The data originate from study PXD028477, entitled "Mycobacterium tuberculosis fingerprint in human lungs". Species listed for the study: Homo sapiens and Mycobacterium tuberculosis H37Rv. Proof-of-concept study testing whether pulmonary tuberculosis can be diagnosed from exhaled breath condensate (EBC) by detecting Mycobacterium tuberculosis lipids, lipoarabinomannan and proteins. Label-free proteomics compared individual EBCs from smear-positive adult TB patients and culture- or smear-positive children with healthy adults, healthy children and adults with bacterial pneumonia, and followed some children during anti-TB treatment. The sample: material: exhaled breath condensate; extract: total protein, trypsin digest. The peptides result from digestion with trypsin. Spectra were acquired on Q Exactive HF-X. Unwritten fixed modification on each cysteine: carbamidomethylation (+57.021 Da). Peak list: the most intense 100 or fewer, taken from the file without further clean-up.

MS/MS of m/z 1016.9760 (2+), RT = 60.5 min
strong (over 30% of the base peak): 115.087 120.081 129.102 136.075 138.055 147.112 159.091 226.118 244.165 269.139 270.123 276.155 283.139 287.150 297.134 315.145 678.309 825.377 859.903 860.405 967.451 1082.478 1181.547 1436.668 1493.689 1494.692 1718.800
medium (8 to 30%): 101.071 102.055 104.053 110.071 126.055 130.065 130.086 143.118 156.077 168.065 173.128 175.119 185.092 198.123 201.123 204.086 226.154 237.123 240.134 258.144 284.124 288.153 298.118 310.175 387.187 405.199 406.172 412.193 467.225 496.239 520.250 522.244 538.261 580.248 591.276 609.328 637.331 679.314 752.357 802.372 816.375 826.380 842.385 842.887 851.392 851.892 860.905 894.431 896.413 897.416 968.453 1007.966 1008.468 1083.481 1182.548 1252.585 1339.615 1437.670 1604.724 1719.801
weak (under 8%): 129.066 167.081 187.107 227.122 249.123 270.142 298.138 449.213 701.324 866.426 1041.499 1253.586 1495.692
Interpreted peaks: y1 at 147.112; y2 at 276.155; y3 at 405.199; y4 at 591.276; y5 at 678.309; y6 at 825.377; y7 at 896.413; y8 at 967.451; y9 at 1082.478; y10 at 1181.547; y11 at 1252.585; y12 at 1339.615; y13 at 1436.668; y14 at 1493.689; y16 at 1718.800; y16(2+) at 859.903; b2 at 315.145; b3 at 412.193; y1-18 at 129.102; y1-17 at 130.086; y2-18 at 258.144; y3-18 at 387.187; y15-17 at 1604.724; y15-18(2+) at 802.372; y16-17(2+) at 851.392; b2-18 at 297.134; b2-17 at 298.118; b4-18 at 522.244; b5-17 at 580.248; a1 at 101.071; a2 at 287.150; prec-18(2+) at 1007.966; internal PS-18 at 167.081; internal PS at 185.092; internal PQ-28 at 198.123; internal PQ at 226.118; internal PQG at 283.139; internal PQGPS at 467.225; internal PQGPSA at 538.261; imm(E) at 102.055; imm(F) at 120.081; imm(W) at 159.091; internal PQ+i at 227.122; a2+i at 288.153; b2-18+i at 298.138; y5+i at 679.314; y6+i at 826.380; y16-17(2+)+i at 851.892; y16(2+)+i at 860.405; y16(2+)+2i at 860.905; y7+i at 897.416; y8+i at 968.453; prec-18(2+)+i at 1008.468; y9+i at 1083.481; y10+i at 1182.548; y11+i at 1253.586; y13+i at 1437.670; y14+i at 1494.692; y14+2i at 1495.692; y16+i at 1719.801
Interpretation: QWPQGPSAVDAAFSWEEK
Assignment confidence: confident, 99%
Could also be: none close
Molecular formula: C93H129N23O29
Share of listed intensity explained: 72%
Cleavages seen: 16 of 17
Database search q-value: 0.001
Source protein: Hemopexin (HPX, P02790)
Location: 300-317
Observed mass: 2031.937 Da
Order taken from the database: Q1-W2